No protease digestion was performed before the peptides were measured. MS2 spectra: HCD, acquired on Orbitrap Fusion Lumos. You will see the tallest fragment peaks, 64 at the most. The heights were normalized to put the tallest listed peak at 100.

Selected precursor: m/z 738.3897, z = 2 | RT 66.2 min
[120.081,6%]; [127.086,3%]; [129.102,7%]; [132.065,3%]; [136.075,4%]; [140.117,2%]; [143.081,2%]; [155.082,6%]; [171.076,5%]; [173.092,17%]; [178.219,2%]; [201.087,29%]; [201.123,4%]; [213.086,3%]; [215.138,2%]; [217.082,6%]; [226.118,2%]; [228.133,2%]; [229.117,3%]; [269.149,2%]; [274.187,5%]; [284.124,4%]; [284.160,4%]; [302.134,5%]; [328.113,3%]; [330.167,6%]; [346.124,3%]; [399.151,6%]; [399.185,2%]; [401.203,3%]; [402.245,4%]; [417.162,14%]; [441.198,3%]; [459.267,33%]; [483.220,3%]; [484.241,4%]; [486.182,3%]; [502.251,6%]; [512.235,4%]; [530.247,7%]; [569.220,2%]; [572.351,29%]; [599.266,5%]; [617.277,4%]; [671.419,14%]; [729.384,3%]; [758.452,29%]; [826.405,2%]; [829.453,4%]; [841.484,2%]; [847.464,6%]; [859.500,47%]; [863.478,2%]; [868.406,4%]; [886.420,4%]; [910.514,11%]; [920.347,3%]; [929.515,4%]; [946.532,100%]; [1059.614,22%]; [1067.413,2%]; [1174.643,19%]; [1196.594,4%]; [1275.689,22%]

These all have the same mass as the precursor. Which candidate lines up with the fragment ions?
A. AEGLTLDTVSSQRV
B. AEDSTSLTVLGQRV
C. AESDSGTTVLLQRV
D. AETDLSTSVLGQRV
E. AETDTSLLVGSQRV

The answer is D, AETDLSTSVLGQRV. Ion types: b and y; matched: 4 for A, 7 for B, 4 for C, 16 for D and 9 for E.

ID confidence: very high
Peak assignments:
- a2, 173.092
- b2, 201.087
- int. LS, 201.123
- int. TD, 217.082
- int. DL, 229.117
- y2, 274.187
- b3-18, 284.124
- b3, 302.134
- int. ETD-18, 328.113
- int. TDL, 330.167
- int. ETD, 346.124
- b4-18, 399.151
- y3, 402.245
- b4, 417.162
- y4, 459.267
- a5, 502.251
- b5-18, 512.235
- b5, 530.247
- y5, 572.351
- b6-18, 599.266
- b6, 617.277
- y6, 671.419
- p-18^2, 729.384
- y7, 758.452
- y8-18, 841.484
- y8, 859.500
- b9-18, 886.420
- y9, 946.532
- y10, 1059.614
- y11, 1174.643
- y12, 1275.689